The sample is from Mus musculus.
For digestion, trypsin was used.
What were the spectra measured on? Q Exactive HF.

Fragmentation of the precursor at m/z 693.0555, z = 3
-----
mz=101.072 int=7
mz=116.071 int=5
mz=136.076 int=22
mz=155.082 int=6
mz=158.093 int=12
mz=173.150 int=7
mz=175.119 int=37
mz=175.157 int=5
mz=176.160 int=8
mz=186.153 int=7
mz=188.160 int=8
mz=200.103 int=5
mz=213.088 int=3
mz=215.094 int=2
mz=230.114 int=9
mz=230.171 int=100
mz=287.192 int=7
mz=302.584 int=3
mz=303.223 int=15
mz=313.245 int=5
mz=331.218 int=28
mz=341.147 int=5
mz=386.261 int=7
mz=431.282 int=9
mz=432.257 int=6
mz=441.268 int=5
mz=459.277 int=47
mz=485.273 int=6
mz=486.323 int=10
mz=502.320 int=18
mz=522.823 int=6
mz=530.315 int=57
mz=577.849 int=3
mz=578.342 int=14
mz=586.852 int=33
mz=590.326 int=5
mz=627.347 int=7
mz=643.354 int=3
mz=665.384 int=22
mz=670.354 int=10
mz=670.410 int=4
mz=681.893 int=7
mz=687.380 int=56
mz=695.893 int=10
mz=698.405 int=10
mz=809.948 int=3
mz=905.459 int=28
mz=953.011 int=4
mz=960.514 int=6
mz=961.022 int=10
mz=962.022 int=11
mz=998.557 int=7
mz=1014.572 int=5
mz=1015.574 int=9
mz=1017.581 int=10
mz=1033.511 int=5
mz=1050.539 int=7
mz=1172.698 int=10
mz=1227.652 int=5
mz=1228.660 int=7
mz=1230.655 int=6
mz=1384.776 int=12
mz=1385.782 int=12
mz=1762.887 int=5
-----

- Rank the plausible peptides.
  #1 (tmt)-TQAYPDQK(tmt)PGTSGLR, almost certain

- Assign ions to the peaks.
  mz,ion
175.119,y1
432.257,y4
590.326,y6
687.380,y7
522.823,y8(2+)
1172.698,y9
586.852,y9(2+)
1384.776,y11
809.948,y13(2+)
331.218,b1
459.277,b2
530.315,b3
905.459,b6
1033.511,b7
695.893,b8(2+)
158.093,y1-17
670.354,y7-17
577.849,y9-18(2+)
578.342,y9-17(2+)
441.268,b2-18
303.223,a1
431.282,a2
502.320,a3
155.082,internal PG
200.103,internal QA
213.088,internal PD
341.147,internal PDQ
486.323,internal QK(tmt)
698.405,internal PDQK(tmt)
101.072,imm(Q)
136.076,imm(Y)
230.171,tag ion
1385.782,y11 iso1

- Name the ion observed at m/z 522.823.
  The ion observed at m/z 522.823 is y8(2+). It represents the last 8 residues (KPGTSGLR), charge 2+.

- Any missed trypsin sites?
  The peptide contains none.

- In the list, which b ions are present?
  b1, b2, b3, b6, b7 and b8.

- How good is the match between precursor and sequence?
  The deviation from the calculated m/z of 693.0529 is +3.7 ppm.